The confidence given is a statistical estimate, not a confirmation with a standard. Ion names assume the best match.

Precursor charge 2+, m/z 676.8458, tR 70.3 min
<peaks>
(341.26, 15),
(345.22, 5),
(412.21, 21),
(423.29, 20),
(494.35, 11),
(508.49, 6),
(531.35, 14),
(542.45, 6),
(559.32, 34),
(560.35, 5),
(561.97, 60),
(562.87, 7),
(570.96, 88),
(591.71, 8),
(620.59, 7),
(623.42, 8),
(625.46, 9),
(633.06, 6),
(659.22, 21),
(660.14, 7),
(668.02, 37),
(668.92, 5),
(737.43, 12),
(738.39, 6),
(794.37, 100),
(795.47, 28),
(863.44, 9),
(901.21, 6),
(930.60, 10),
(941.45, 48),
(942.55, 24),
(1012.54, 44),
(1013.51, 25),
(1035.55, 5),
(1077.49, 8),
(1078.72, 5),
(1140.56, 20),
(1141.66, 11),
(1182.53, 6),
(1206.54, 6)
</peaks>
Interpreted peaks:
m/z 423.29: y3
m/z 494.35: y4
m/z 623.42: y5
m/z 737.43: y6
m/z 794.37: y7
m/z 941.45: y8
m/z 1012.54: y9
m/z 1140.56: y10
m/z 570.96: y10(2+)
m/z 620.59: y11(2+)
m/z 341.26: b3
m/z 412.21: b4
m/z 559.32: b5
m/z 930.60: b9
m/z 1077.49: b10
m/z 1206.54: b11
m/z 561.97: y10-H2O(2+)
m/z 542.45: b5-NH3
m/z 531.35: a5
m/z 668.02: precursor-H2O(2+)
m/z 560.35: b5 isotope
m/z 738.39: y6 isotope
m/z 795.47: y7 isotope
m/z 942.55: y8 isotope
m/z 1013.51: y9 isotope
m/z 1141.66: y10 isotope
Ranking:
- LVQAFGNEAFEK: 99%
Modifications: none | Elemental formula: C62H93N15O19 | Source protein: Uncharacterized ABC transporter ATP-binding protein YwjA (ywjA, P45861) | Residues: 205-216 | Measured neutral mass: 1351.677 Da

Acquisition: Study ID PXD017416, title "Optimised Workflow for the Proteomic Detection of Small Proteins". Species sampled: Bacillus subtilis subsp. subtilis str. 168. Sample conditions: strain: 168 trp+; material: cells; extract: trypsin digest; method: LTQ Orbitrap Elite, CID. enzyme=trypsin. Frag. method: CID. Expect fragment mass errors of up to 0.5 m/z.